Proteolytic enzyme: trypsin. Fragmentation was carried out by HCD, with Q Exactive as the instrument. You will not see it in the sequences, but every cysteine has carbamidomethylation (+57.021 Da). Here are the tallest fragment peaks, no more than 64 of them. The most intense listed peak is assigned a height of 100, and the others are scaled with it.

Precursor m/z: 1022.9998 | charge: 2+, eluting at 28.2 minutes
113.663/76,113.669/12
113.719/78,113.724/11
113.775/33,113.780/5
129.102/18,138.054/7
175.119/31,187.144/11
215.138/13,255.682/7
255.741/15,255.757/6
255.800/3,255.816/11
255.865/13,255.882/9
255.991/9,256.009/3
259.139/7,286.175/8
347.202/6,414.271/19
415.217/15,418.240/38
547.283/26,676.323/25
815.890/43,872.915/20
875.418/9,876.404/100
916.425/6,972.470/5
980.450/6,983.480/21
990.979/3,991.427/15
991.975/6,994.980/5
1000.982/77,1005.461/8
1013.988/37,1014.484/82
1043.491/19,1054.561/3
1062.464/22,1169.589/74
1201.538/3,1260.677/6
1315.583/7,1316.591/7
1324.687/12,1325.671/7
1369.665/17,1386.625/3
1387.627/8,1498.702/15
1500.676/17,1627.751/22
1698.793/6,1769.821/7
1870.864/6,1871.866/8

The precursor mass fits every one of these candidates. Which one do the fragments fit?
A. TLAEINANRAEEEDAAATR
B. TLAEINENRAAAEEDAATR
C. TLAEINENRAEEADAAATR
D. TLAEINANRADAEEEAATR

TLAEINANRADAEEEAATR (D). Totals of matched b and y ions: 15 for A, 12 for B, 12 for C and 21 for D.

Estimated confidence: 0.99
What each peak is: 175.119 = y1, 347.202 = y3, 418.240 = y4, 547.283 = y5, 676.323 = y6, 876.404 = y8, 991.427 = y9, 1062.464 = y10, 815.890 = y15^2, 972.470 = y18^2, 215.138 = b2, 286.175 = b3, 415.217 = b4, 1054.561 = b10, 1169.589 = b11, 1369.665 = b13, 1498.702 = b14, 1627.751 = b15, 1698.793 = b16, 1769.821 = b17, 1870.864 = b18, 259.139 = y2-NH3, 1201.538 = y11-NH3, 1315.583 = y12-NH3, 1386.625 = y13-NH3, 1500.676 = y14-NH3, 187.144 = a2, 1013.988 = prec-H2O^2, 1014.484 = prec-NH3^2, 1316.591 = y12-NH3 M+1, 1871.866 = b18 M+1